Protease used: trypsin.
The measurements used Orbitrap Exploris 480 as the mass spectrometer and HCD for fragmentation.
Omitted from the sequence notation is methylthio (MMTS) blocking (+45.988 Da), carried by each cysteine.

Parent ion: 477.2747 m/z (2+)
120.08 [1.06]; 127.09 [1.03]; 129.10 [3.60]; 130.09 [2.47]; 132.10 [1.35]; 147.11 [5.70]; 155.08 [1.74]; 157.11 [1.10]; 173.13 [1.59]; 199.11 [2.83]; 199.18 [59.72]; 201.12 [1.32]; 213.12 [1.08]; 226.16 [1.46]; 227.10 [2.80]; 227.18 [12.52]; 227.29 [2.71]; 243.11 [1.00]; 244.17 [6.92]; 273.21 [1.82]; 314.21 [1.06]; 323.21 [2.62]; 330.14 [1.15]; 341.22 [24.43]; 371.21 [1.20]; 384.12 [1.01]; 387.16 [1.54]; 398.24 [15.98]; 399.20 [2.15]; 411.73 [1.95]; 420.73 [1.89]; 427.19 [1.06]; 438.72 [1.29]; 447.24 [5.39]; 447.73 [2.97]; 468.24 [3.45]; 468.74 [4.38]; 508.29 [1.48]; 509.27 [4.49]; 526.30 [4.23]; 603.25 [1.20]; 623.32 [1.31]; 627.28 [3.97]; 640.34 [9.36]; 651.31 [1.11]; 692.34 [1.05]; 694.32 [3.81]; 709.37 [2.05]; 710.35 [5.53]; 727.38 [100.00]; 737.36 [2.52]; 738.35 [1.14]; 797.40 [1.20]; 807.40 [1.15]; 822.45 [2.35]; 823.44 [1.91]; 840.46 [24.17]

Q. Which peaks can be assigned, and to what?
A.
y1 147.11
y2 244.17
y3 341.22
y4 398.24
y5 526.30
y6 640.34
y7 727.38
y8 840.46
y8(2+) 420.73
b2 227.18
b3 314.21
y1-18 129.10
y1-17 130.09
y2-18 226.16
y3-18 323.21
y5-17 509.27
y6-17 623.32
y7-18 709.37
y7-17 710.35
y8-18 822.45
y8-17 823.44
y8-18(2+) 411.73
a2 199.18
int. GP-28 127.09
int. GP 155.08
int. LS-28 173.13
int. LS 201.12
int. NQ 243.11
int. SNQ 330.14
int. SNQG 387.16

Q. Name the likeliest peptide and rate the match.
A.
* LLSNQGPPK (99%)